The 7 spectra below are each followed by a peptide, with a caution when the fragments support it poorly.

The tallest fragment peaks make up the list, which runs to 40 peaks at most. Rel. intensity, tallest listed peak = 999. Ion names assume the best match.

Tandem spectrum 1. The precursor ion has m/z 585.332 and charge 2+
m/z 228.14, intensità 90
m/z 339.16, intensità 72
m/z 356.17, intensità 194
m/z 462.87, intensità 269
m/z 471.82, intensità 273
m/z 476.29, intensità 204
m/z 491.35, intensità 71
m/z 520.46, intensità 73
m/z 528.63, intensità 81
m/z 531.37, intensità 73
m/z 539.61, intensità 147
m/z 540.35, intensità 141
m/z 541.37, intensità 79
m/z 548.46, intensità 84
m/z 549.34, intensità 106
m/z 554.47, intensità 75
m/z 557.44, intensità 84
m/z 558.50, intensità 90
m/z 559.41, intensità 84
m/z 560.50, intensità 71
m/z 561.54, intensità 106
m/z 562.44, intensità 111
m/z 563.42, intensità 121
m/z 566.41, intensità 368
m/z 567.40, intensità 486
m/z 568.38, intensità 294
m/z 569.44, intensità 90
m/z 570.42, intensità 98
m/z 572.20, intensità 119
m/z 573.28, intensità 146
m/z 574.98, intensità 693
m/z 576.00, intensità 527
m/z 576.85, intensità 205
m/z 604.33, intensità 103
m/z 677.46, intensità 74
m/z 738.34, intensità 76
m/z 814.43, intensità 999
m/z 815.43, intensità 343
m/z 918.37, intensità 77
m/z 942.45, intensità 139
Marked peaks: 476.29 y4 | 604.33 y5 | 814.43 y7 | 942.45 y8 | 471.82 y8++ | 228.14 b2 | 356.17 b3 | 566.41 b5 | 462.87 y8-H2O++ | 339.16 b3-NH3 | 549.34 b5-NH3 | 677.46 b6-NH3 | 815.43 y7 M+1
Best candidate: LNQPLQSTLR
Match probability: 0.99
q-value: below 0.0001

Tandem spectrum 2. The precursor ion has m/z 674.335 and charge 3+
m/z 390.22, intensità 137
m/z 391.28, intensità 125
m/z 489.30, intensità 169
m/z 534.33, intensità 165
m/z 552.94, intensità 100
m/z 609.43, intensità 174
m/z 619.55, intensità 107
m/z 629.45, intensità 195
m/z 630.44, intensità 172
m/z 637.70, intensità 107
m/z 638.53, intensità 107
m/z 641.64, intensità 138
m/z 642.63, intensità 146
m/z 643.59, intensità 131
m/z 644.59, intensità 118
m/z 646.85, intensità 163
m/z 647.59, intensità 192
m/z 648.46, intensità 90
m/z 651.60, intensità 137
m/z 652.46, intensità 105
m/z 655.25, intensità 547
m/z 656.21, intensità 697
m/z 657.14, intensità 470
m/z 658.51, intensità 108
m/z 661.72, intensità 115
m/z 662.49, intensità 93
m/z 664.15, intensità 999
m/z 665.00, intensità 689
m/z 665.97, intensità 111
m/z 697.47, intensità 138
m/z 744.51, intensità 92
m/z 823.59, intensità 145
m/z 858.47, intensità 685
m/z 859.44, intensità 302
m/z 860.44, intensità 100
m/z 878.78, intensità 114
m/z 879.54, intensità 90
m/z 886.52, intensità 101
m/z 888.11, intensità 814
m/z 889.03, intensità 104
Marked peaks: 534.33 y6 | 647.59 y7 | 888.11 y17++ | 744.51 b13++ | 823.59 y16++ or b15++ | 648.46 y7 M+1
Best candidate: FVEDKPGAEC[+57.0215]QLIGTATGK
Match probability: 0.90
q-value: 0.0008

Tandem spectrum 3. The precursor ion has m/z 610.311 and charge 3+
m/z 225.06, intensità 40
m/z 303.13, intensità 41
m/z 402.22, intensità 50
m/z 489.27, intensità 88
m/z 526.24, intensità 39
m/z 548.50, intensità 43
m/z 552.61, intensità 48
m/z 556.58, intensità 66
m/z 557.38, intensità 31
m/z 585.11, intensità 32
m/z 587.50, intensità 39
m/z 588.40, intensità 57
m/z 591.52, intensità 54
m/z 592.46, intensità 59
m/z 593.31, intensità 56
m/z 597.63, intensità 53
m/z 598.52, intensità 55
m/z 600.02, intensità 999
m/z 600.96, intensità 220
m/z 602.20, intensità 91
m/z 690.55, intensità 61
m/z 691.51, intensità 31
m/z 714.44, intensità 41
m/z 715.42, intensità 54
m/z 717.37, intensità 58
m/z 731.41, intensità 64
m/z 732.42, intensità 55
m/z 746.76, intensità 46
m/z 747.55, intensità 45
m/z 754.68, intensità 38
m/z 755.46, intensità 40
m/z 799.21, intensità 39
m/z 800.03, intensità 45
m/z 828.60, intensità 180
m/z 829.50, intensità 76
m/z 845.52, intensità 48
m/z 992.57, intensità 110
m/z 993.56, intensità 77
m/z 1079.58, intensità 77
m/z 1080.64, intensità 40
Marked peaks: 303.13 y3 | 402.22 y4 | 489.27 y5 | 588.40 y6 | 717.37 y7 | 714.44 b13++
Best candidate: EAEELEALNIEVSVAGR
Match probability: 0.90
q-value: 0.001

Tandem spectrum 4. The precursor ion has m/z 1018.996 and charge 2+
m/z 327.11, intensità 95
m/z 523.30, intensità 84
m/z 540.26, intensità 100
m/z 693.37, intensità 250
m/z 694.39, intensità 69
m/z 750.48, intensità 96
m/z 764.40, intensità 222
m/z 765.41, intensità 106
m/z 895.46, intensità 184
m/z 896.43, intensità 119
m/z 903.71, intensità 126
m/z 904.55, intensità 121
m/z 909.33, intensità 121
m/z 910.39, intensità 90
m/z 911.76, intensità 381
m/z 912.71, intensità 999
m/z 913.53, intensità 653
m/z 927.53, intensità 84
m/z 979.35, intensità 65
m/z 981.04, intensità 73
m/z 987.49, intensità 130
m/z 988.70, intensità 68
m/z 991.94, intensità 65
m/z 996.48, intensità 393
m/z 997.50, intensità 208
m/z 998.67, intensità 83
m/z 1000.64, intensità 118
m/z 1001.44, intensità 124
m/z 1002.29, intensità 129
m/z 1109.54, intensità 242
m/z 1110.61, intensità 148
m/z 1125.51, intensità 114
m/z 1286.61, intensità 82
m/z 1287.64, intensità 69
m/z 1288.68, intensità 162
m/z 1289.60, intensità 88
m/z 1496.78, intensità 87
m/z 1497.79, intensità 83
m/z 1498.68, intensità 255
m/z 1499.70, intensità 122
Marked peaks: 693.37 y6 | 764.40 y7 | 1125.51 y10 | 1288.68 y11 | 895.46 b8-NH3 | 1109.54 b10-NH3 | 912.71 y16++ or b8 | 1498.68 y13 or b14-NH3 | 694.39 y6 M+1 | 765.41 y7 M+1 | 896.43 b8-NH3 M+1 | 1110.61 b10-NH3 M+1 | 1289.60 y11 M+1
Best candidate: VNPNNPIYLTM[+15.9949]AGNEVFK
Match probability: 0.65
Other candidates: VNPNNP[+15.9949]IYLTMAGNEVFK 0.20

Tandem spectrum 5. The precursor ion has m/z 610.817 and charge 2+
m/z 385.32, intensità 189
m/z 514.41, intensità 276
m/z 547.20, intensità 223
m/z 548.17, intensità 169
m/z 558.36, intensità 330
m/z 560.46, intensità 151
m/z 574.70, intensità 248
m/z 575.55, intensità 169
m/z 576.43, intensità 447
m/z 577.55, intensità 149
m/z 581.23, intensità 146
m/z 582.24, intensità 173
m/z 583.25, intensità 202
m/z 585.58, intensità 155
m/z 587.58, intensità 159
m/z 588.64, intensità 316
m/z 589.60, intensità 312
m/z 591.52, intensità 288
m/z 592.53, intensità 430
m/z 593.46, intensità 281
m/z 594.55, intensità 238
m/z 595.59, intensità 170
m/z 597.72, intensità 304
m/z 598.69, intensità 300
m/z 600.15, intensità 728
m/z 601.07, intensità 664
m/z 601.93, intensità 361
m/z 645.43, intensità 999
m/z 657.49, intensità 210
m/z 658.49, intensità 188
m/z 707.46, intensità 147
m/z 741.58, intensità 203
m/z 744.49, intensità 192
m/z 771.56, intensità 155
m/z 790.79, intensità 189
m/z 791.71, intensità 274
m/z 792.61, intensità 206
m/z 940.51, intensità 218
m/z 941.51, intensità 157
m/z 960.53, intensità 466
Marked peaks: 385.32 y3 | 514.41 y4 | 645.43 y5 | 744.49 y6 | 960.53 y8 | 576.43 b5 | 707.46 b6 | 558.36 b5-H2O | 577.55 b5 M+1
Best candidate: FIDTVMEPLR
Match probability: 0.90
Other candidates: FIESVMEPLR 0.05
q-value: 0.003

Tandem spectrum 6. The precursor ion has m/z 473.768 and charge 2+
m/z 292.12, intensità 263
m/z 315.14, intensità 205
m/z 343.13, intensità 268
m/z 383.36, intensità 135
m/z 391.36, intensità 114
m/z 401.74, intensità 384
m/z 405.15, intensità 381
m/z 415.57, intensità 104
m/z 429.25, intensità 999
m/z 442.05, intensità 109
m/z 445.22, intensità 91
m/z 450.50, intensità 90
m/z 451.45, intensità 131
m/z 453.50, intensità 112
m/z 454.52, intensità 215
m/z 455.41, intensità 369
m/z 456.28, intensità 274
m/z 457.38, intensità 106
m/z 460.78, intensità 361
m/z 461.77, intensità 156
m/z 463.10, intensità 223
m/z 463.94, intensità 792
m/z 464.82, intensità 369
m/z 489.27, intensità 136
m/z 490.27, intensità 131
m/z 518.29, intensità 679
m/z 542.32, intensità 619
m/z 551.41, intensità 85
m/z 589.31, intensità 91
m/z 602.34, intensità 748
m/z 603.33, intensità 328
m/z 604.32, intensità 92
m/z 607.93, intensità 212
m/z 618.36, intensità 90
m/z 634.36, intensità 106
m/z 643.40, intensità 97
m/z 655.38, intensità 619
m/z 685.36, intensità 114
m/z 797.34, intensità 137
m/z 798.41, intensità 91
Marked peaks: 429.25 y4 | 542.32 y5 | 655.38 y6 | 401.74 y7++ | 292.12 b3 | 405.15 b4 | 518.29 b5 | 315.14 y3-NH3
Best candidate: SGFLIPNAK
Match probability: 0.80

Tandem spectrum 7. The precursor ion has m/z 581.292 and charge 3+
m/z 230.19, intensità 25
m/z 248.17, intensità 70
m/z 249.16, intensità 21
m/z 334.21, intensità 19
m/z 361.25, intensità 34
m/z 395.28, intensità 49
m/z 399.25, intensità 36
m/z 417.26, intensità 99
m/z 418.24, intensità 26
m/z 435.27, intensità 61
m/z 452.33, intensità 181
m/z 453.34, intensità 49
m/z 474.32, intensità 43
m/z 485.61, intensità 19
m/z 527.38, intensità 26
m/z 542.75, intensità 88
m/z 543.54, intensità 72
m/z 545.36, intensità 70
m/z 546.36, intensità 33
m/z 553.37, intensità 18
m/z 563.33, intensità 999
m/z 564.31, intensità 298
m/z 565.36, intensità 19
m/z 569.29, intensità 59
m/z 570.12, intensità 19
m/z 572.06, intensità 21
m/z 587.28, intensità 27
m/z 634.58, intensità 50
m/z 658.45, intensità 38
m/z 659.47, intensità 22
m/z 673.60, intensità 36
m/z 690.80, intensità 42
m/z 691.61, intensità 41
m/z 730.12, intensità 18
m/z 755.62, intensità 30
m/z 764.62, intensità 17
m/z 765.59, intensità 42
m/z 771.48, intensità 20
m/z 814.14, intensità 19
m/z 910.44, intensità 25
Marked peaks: none
Best candidate: no peptide assigned

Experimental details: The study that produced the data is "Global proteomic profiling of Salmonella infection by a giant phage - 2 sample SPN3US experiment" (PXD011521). Proteolytic enzyme: trypsin. Instrument = LTQ Orbitrap Velos. Expect fragment mass errors of up to 0.5 m/z.